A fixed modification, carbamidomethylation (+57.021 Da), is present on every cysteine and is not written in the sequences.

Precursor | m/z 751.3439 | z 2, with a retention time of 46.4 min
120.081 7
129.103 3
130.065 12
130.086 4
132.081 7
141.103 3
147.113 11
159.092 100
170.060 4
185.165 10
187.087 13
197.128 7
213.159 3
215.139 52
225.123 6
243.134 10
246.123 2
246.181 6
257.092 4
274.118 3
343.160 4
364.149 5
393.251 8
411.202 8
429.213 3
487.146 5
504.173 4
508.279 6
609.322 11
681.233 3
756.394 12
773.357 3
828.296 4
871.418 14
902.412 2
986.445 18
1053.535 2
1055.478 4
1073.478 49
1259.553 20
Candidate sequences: {"ELWSDDFTDFVK": 0.99}
Elemental formula: C70H96N14O23
Calculated mass: 1500.6773 Da
Error: -2.7 ppm
Source protein: Serine/threonine-protein kinase 3 (STK3, Q13188)
Peak labels: 120.081 is immonium F, 129.103 is y1-H2O, 130.086 is y1-NH3, 147.113 is y1, 159.092 is immonium W, 215.139 is a2, 225.123 is b2-H2O, 243.134 is b2, 246.123 is int WS-CO, 246.181 is y2, 274.118 is int WS, 364.149 is int DFT, 393.251 is y3, 411.202 is b3-H2O, 429.213 is b3, 504.173 is int WSDD, 508.279 is y4, 609.322 is y5, 756.394 is y6, 871.418 is y7, 986.445 is y8, 1073.478 is y9, 1259.553 is y10

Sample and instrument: organism=Homo sapiens. The technique used to fragment the peptides was HCD.